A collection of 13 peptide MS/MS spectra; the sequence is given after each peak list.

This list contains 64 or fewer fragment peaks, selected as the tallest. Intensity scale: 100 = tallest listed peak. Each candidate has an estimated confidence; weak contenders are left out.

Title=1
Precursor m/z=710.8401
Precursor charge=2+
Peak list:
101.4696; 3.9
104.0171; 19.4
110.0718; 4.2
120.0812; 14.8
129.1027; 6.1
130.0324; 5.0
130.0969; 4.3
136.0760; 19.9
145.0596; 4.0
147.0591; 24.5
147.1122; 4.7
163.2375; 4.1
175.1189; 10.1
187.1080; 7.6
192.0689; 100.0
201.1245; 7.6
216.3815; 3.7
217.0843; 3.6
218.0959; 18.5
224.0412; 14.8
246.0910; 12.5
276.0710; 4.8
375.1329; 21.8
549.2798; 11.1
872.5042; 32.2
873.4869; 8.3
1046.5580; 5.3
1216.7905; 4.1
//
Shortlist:
1) C[+71.0371]AEC[+71.0371]PLLSLC[+71.0371]R 0.90
Neutral mass: 1419.666 Da
Peak assignments: 175.1189 y1, 549.2798 y4, 872.5042 y7, 1046.5580 y8, 246.0910 b2, 375.1329 b3, 147.0591 a1, 218.0959 a2

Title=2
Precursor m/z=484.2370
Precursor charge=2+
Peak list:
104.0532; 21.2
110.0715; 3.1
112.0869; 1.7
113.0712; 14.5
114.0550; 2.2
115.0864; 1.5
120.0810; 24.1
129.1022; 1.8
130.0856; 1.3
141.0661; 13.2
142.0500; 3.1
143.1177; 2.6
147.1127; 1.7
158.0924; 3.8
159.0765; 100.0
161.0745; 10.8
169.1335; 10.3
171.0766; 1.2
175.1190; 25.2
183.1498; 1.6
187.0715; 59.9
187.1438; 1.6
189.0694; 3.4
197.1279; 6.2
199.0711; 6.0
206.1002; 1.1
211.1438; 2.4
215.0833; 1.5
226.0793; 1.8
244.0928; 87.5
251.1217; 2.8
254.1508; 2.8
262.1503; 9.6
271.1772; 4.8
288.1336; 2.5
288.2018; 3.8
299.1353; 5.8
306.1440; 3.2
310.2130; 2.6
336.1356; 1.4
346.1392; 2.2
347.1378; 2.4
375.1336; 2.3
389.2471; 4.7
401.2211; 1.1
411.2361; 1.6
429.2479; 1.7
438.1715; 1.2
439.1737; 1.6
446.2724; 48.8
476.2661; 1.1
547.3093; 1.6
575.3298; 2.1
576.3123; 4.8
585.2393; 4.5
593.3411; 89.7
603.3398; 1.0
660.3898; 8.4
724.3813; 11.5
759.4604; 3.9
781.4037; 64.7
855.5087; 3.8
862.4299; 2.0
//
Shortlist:
1) DAGMFGTLR 0.99
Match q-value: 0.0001 | Neutral mass: 966.459 Da | Order taken from the database: D1-A2
Peak assignments: 175.1190 y1, 288.2018 y2, 389.2471 y3, 446.2724 y4, 593.3411 y5, 724.3813 y6, 781.4037 y7, 187.0715 b2, 244.0928 b3, 375.1336 b4, 158.0924 y1-17, 271.1772 y2-17, 429.2479 y4-17, 575.3298 y5-18, 576.3123 y5-17, 226.0793 b3-18, 159.0765 a2, 347.1378 a4, 161.0745 GM-28 internal, 189.0694 GM internal, 288.1336 FGT-18 internal, 306.1440 FGT internal, 336.1356 GMF internal, 104.0532 imm. M, 112.0869 imm. R-17, 120.0810 imm. F

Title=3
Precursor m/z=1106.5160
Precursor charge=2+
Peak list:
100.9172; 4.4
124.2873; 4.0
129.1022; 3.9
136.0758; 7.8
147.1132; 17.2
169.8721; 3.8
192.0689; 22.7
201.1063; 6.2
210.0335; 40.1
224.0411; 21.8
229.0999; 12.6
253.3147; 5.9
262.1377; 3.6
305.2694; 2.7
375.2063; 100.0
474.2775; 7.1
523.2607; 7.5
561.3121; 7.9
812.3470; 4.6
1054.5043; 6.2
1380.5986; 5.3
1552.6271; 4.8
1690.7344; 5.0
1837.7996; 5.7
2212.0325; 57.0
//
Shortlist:
1) GLTGGHSEDLSYYGDVSVPMK 0.90
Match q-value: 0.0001 | Neutral mass: 2211.017 Da | Order taken from the database: G1-H6, S7-Y13, G14-D15, P19-M20
Peak assignments: 147.1132 y1, 375.2063 y3, 474.2775 y4, 561.3121 y5, 523.2607 b6, 1380.5986 b13, 1552.6271 b15, 1837.7996 b18, 129.1022 y1-18, 2212.0325 precursor, 201.1063 PM-28 internal, 229.0999 PM internal, 136.0758 imm. Y

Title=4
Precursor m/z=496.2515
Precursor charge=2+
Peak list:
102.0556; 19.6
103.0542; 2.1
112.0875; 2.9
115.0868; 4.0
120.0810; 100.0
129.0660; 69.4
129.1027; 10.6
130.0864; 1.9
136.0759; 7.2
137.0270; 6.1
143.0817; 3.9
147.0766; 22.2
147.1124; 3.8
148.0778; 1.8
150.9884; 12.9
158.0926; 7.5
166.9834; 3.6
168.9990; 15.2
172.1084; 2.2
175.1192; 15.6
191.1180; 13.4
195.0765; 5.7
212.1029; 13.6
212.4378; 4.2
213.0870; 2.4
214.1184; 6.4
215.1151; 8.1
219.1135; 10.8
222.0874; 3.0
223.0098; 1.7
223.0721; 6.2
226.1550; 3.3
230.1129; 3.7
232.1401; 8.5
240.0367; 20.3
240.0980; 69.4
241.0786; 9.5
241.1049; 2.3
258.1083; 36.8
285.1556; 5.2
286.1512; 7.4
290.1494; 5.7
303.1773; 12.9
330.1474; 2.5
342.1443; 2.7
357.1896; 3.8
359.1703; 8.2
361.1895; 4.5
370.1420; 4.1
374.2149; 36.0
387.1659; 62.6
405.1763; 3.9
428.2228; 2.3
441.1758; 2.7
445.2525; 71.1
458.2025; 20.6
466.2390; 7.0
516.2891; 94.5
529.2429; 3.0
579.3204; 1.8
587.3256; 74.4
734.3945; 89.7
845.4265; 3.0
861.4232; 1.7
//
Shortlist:
1) EQFAAAAAGR 0.99
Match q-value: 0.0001 | Neutral mass: 990.488 Da | Order taken from the database: E1-Q2
Peak assignments: 175.1192 y1, 232.1401 y2, 303.1773 y3, 374.2149 y4, 445.2525 y5, 516.2891 y6, 587.3256 y7, 734.3945 y8, 258.1083 b2, 405.1763 b3, 158.0926 y1-17, 215.1151 y2-17, 286.1512 y3-17, 357.1896 y4-17, 428.2228 y5-17, 845.4265 y9-17, 240.0980 b2-18, 241.0786 b2-17, 387.1659 b3-18, 458.2025 b4-18, 529.2429 b5-18, 102.0556 a1, 230.1129 a2, 115.0868 AA-28 internal, 129.0660 AG internal, 143.0817 AA internal, 191.1180 FA-28 internal, 214.1184 AAA internal, 219.1135 FA internal, 285.1556 AAAA internal, 290.1494 FAA internal, 361.1895 FAAA internal, 112.0875 imm. R-17, 120.0810 imm. F

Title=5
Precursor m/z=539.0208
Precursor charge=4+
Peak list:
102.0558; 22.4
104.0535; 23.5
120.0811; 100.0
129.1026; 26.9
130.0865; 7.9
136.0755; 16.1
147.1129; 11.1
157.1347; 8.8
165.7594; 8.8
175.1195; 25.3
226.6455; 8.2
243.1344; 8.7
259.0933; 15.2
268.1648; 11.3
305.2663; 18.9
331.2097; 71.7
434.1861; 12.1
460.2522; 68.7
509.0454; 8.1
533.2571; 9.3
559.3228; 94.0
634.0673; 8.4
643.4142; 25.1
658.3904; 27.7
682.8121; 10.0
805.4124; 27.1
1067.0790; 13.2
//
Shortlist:
1) GYKLEDVLEEMGMVVEGVR 0.90
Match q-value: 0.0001 | Neutral mass: 2152.054 Da | Order taken from the database: G1-V7, L8-M13, G17-V18
Peak assignments: 175.1195 y1, 331.2097 y3, 460.2522 y4, 559.3228 y5, 658.3904 y6, 805.4124 b7, 243.1344 LE internal, 259.0933 EE internal, 102.0558 imm. E, 104.0535 imm. M, 136.0755 imm. Y

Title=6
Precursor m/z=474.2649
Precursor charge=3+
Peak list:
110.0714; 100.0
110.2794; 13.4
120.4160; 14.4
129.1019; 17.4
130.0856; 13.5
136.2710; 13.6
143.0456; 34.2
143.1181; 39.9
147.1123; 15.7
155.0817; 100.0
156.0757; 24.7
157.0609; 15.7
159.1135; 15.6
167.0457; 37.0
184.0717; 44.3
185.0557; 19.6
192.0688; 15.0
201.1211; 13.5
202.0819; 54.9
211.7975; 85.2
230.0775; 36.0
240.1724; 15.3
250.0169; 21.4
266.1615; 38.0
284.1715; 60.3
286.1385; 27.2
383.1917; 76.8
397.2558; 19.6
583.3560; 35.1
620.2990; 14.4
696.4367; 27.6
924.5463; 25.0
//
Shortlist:
1) NDPGIDILSVIHK 0.99
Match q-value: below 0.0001 | Neutral mass: 1419.773 Da | Order taken from the database: N1-D2, P3-I5, D6-I7, S9-V10
Peak assignments: 147.1123 y1, 284.1715 y2, 397.2558 y3, 583.3560 y5, 696.4367 y6, 924.5463 y8, 230.0775 b2, 129.1019 y1-18, 130.0856 y1-17, 266.1615 y2-18, 202.0819 a2, 286.1385 GID internal, 383.1917 DPGI internal, 110.0714 imm. H

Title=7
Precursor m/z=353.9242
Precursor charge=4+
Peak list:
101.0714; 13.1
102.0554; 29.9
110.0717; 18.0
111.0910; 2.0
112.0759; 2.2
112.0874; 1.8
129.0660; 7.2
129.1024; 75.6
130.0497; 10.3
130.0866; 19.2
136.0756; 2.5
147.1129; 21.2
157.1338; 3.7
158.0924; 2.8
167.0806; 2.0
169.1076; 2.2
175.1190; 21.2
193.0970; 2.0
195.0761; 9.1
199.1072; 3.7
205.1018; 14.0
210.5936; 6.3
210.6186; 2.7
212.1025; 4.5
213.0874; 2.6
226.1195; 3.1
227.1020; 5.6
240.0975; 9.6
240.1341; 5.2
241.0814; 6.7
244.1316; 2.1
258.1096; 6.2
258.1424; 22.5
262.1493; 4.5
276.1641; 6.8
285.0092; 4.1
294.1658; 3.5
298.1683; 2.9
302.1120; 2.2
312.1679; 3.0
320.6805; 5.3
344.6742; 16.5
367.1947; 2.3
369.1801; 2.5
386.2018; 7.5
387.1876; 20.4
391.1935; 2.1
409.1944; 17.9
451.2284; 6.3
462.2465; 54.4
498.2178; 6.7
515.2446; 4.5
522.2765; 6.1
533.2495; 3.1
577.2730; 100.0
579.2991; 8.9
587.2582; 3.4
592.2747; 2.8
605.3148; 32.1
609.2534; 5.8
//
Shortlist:
1) HRDLTQEEQEK 0.99
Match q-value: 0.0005 | Neutral mass: 1411.668 Da | Order taken from the database: H1-R2, Q6-E7, E8-E10
Peak assignments: 147.1129 y1, 533.2495 y4, 294.1658 b2, 409.1944 b3, 205.1018 b3^2+, 522.2765 b4, 312.1679 b5^2+, 129.1024 y1-18, 130.0866 y1-17, 258.1424 y2-18, 386.2018 y3-18, 387.1876 y3-17, 515.2446 y4-18, 605.3148 b5-18, 367.1947 b6-18^2+, 101.0714 imm. Q, 102.0554 imm. E, 110.0717 imm. H, 112.0874 imm. R-17

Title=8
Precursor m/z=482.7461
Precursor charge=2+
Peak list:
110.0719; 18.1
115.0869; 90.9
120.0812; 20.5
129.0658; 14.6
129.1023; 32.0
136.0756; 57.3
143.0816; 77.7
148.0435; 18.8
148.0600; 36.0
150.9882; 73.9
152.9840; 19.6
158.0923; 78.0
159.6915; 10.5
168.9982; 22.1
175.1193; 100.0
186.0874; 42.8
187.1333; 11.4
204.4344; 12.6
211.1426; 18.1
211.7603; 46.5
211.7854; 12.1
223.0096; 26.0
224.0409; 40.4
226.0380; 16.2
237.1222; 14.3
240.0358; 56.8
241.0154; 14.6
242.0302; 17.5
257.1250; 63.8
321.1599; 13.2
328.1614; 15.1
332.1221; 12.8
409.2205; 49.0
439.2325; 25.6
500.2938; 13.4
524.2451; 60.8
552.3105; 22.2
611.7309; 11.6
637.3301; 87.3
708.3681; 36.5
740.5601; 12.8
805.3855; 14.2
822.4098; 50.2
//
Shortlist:
1) AANALDSFR 0.99
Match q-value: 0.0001 | Neutral mass: 963.478 Da | Order taken from the database: S7-F8
Peak assignments: 175.1193 y1, 409.2205 y3, 524.2451 y4, 637.3301 y5, 708.3681 y6, 822.4098 y7, 143.0816 b2, 257.1250 b3, 328.1614 b4, 158.0923 y1-17, 805.3855 y7-17, 115.0869 a2, 186.0874 AN internal, 120.0812 imm. F

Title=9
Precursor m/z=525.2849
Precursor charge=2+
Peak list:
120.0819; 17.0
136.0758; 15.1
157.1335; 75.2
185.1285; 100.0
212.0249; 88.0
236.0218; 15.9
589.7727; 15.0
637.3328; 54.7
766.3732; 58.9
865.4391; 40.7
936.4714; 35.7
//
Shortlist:
1) IAVESEFVR 0.99
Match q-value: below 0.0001 | Neutral mass: 1048.555 Da | Order taken from the database: S5-R9
Peak assignments: 637.3328 y5, 766.3732 y6, 865.4391 y7, 936.4714 y8, 185.1285 b2, 157.1335 a2, 120.0819 imm. F

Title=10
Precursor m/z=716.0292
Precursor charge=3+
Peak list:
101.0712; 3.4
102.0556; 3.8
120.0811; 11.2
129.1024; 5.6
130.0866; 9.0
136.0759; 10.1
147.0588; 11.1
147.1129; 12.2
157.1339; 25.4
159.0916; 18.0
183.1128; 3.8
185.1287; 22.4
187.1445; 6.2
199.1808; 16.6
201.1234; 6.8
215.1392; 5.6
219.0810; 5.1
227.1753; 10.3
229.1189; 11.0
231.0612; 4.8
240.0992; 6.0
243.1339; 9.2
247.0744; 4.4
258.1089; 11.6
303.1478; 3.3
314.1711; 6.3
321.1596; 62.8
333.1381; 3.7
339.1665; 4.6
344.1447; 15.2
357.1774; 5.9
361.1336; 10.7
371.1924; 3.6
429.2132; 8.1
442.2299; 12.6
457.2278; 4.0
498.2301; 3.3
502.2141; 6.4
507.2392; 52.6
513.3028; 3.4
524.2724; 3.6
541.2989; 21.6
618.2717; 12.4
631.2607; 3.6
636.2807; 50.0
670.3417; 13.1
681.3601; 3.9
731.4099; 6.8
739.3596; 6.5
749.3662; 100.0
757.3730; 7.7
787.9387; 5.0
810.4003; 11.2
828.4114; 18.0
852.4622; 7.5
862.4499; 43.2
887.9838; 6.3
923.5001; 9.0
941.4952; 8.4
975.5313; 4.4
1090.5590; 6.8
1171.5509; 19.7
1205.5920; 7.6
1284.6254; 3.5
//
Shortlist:
1) ALEQVESALDDLIIEWC[+71.0371]K 0.90
Neutral mass: 2145.066 Da
Peak assignments: 147.1129 y1, 321.1596 y2, 507.2392 y3, 636.2807 y4, 749.3662 y5, 862.4499 y6, 975.5313 y7, 1090.5590 y8, 1205.5920 y9, 185.1287 b2, 314.1711 b3, 442.2299 b4, 541.2989 b5, 670.3417 b6, 757.3730 b7, 828.4114 b8, 941.4952 b9, 1171.5509 b11, 1284.6254 b12, 129.1024 y1-18, 130.0866 y1-17, 303.1478 y2-18, 618.2717 y4-18, 524.2724 b5-17, 739.3596 b7-18, 810.4003 b8-18, 157.1339 a2, 513.3028 a5, 199.1808 LI-28 internal, 201.1234 VE-28 internal, 215.1392 LE-28 internal, 227.1753 LI internal, 229.1189 VE internal, 231.0612 DD internal, 240.0992 EQ-18 internal, 243.1339 LE internal, 258.1089 EQ internal, 333.1381 WC[+71.0371]-28 internal, 339.1665 EQV-18 internal, 344.1447 LDD internal, 357.1774 EQV internal, 361.1336 WC[+71.0371] internal, 371.1924 LEQ internal, 429.2132 IEW internal, 457.2278 LDDL internal, 101.0712 imm. Q, 102.0556 imm. E, 159.0916 imm. W

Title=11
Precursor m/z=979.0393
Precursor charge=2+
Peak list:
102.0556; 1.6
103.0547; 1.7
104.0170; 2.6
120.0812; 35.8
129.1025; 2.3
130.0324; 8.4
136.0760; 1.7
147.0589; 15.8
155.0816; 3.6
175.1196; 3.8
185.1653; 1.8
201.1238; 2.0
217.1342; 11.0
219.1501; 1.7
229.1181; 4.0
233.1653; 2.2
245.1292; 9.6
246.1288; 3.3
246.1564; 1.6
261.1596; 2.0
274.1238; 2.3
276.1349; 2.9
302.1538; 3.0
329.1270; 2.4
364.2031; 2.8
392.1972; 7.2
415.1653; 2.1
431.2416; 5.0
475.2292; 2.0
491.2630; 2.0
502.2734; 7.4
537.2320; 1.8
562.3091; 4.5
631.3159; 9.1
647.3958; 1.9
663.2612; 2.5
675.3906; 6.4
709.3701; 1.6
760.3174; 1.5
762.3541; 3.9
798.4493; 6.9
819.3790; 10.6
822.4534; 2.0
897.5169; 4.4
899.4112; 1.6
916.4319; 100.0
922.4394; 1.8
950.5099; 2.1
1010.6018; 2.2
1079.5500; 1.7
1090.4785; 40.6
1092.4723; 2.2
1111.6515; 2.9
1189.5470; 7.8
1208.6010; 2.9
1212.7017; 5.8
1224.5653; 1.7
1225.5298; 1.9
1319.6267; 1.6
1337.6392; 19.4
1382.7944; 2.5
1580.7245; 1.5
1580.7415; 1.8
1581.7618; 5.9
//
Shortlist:
1) DLFQAGLTTIVPIIGGGER 0.99
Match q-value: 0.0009 | Neutral mass: 1956.064 Da | Order taken from the database: D1-L2, F3-A5, G6-L7, P12-I14, G15-E18
Peak assignments: 175.1196 y1, 475.2292 y5, 798.4493 y8, 897.5169 y9, 1010.6018 y10, 1111.6515 y11, 1212.7017 y12, 1382.7944 y14, 229.1181 b2, 201.1238 a2, 102.0556 imm. E, 120.0812 imm. F

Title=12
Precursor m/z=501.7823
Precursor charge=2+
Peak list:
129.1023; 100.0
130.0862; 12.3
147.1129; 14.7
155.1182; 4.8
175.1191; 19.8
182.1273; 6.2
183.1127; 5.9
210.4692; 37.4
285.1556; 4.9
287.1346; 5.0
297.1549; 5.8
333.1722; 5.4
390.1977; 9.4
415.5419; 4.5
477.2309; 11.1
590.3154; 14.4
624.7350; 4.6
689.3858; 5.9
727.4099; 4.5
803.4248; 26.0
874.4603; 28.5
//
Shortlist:
1) KANVLSGGEK 0.99
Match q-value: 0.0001 | Neutral mass: 1001.550 Da | Order taken from the database: none
Peak assignments: 147.1129 y1, 390.1977 y4, 477.2309 y5, 590.3154 y6, 689.3858 y7, 803.4248 y8, 874.4603 y9, 727.4099 b8, 129.1023 y1-18, 130.0862 y1-17, 182.1273 b2-18, 183.1127 b2-17, 297.1549 b3-17, 285.1556 ANV internal

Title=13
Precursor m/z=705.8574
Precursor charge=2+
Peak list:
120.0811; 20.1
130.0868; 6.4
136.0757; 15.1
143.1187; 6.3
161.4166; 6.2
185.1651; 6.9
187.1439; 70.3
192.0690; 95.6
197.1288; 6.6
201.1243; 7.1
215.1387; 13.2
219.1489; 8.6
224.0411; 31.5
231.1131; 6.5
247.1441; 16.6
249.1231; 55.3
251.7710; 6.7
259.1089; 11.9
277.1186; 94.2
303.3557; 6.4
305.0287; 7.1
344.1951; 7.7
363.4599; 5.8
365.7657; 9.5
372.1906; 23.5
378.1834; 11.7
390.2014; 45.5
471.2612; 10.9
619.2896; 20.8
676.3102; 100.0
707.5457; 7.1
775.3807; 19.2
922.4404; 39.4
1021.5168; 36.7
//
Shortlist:
1) EFIVFVGPSGC[+71.0371]GK 0.90
Neutral mass: 1409.700 Da
Peak assignments: 378.1834 y3, 619.2896 y6, 676.3102 y7, 775.3807 y8, 922.4404 y9, 1021.5168 y10, 277.1186 b2, 390.2014 b3, 130.0868 y1-17, 259.1089 b2-18, 372.1906 b3-18, 471.2612 b4-18, 249.1231 a2, 219.1489 VF-28 internal, 247.1441 VF internal, 120.0811 imm. F

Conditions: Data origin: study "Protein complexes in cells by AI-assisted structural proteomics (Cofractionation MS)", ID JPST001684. Sample organism: Bacillus subtilis subsp. subtilis str. 168. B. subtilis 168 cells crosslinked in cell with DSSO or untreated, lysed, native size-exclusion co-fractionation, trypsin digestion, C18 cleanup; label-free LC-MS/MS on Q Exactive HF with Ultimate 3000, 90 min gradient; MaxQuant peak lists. Protein digestion was performed with trypsin.